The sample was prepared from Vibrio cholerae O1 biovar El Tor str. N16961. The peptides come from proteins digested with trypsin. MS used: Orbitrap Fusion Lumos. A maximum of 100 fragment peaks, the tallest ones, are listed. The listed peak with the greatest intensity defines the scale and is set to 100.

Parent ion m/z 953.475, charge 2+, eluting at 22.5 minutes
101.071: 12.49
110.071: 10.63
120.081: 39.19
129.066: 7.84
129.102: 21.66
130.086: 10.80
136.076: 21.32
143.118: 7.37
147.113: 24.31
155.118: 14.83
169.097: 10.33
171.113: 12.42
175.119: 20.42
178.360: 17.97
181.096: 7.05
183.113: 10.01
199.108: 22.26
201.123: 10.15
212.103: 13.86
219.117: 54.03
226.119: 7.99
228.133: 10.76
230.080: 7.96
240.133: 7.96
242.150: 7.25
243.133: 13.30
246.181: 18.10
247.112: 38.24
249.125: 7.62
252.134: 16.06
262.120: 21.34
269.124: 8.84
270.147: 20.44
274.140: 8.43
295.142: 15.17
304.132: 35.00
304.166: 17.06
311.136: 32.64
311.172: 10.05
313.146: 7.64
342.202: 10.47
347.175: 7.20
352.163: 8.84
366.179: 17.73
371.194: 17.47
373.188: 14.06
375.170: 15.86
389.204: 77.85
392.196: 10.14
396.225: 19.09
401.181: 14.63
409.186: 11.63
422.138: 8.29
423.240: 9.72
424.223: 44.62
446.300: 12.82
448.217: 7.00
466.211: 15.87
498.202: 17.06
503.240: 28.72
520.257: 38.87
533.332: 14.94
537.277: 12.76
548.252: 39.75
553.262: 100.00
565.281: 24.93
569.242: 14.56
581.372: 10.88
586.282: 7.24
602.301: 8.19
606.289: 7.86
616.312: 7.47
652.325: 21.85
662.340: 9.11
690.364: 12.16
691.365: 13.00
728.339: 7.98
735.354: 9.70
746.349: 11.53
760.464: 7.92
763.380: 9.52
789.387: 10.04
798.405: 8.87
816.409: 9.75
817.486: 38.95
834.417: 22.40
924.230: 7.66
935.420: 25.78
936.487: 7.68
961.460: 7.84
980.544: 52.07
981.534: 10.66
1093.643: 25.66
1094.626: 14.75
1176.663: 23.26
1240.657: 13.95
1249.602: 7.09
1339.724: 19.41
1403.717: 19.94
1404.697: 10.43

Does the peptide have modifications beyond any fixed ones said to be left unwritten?
Yes: oxidation on M1 and oxidation on M7.

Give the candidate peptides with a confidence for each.
1. M(ox)VGAQYM(ox)LYGNLSSIVK (confidence 99%)

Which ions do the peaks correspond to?
a(2) (219.117); y(9) (980.544); y(8) (817.486); b(2) (247.112); b(3) (304.132); y(10) (1093.643); y(1) (147.113); y(11)-CH4SO (1176.663); y(1)-H2O (129.102); immonium Y (136.076); y(12) (1403.717); y(12)-CH4SO (1339.724); y(2) (246.181); b(4) (375.170); y(5) (533.332); y(11) (1240.657); y(4) (446.300); immonium Q (101.071); y(1)-NH3 (130.086); internal-VGA (228.133); b(4)-CH4SO (311.172); b(2)-CH4SO (183.113); b(3)-CH4SO (240.133); y(7) (760.464); a(4) (347.175); internal-LYGN (448.217)